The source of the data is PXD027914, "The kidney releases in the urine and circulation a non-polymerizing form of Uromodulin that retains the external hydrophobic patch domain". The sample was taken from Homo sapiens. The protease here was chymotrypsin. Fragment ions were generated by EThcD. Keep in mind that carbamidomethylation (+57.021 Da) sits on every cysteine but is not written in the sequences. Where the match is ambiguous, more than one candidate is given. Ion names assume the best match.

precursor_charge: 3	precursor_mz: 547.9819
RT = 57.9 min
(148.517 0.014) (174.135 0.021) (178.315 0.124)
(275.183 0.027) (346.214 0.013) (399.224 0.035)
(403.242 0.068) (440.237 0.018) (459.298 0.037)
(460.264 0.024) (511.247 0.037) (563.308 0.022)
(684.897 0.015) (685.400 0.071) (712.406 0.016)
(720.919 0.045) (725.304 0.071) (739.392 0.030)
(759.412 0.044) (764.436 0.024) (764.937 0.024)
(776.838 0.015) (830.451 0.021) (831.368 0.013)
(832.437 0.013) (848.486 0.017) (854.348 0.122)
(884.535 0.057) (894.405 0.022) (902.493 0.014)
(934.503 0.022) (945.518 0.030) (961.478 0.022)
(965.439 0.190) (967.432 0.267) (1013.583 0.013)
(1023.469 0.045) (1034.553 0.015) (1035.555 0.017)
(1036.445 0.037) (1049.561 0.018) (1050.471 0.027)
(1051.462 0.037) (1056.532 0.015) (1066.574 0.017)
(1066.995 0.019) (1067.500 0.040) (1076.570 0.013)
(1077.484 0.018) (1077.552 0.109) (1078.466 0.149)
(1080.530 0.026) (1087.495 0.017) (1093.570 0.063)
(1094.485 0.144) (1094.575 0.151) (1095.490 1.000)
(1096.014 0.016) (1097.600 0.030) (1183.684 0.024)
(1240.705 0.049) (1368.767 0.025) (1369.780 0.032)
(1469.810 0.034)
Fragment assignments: z(10) (884.54); z(11) (1013.58); z(13) (1183.68); z(14) (1240.71); z(15) (1368.77); z(16) (1469.81); b(15)^2+ (712.41); c(1) (174.14); c(2) (275.18); c(3) (403.24); c(4) (460.26); c(7) (759.41); c(8) (830.45); c(14)^2+ (685.40); c(15)^2+ (720.92); c(16)^2+ (764.44); z(15)+H (1369.78); c(16)^2+ isotope (764.94)
Proposed peptide: RTQGAVEAAKVGALASL
ID confidence: 0.99
Formula: C70H124N22O23; Mass error: +1.8 ppm; Intensity explained: 16%; Cleavages seen: 10 of 16; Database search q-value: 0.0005; Source protein: Carboxypeptidase Q (CPQ, Q9Y646); Residues: 187-203; Organism: Homo sapiens; Precursor neutral mass: 1640.924 Da; Order taken from the database: A5-V6, A9-L14